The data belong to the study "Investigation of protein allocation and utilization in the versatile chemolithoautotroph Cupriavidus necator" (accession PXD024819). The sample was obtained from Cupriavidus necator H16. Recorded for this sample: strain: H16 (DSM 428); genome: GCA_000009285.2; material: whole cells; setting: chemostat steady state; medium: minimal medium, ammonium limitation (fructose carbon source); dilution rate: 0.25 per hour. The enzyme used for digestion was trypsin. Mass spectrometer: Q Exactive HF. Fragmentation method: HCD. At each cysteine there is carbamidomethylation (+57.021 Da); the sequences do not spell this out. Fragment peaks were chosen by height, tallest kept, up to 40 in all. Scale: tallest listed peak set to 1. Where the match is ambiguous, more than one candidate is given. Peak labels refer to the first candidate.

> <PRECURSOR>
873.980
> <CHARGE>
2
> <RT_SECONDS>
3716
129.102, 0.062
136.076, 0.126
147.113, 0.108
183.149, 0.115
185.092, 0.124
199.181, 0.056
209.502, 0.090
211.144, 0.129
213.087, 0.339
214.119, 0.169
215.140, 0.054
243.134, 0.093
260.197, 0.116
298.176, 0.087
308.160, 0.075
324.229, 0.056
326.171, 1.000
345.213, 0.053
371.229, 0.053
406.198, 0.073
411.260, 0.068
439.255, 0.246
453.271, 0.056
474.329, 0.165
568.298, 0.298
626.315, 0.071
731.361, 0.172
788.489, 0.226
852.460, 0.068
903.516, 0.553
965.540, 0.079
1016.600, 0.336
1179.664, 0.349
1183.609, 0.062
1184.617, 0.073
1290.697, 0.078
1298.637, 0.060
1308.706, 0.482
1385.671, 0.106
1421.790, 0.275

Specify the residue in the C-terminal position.
Residue: lysine (K).

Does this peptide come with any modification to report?
Yes, the following: deamidation on N8.

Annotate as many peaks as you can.
y1-H2O = 129.102 | immonium Y = 136.076 | y1 = 147.113 | internal PI-CO = 183.149 | a2 = 185.092 | internal PI = 211.144 | b2 = 213.087 | internal IT = 215.140 | internal IE = 243.134 | y2 = 260.197 | a3 = 298.176 | b3-H2O = 308.160 | internal PII = 324.229 | b3 = 326.171 | internal IEY = 406.198 | a4 = 411.260 | b4 = 439.255 | internal PIIE = 453.271 | y4 = 474.329 | b5 = 568.298 | b6 = 731.361 | y7 = 788.489 | y8 = 903.516 | y9 = 1016.600 | y10 = 1179.664 | y11-H2O = 1290.697 | y11 = 1308.706 | y12 = 1421.790

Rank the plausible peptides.
1) DPIIEYIN(deam)SNITLLK (prob. 98%)

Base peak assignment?
m/z 326.171 is labelled b3, which refers to the first 3 residues (DPI), charge 1+.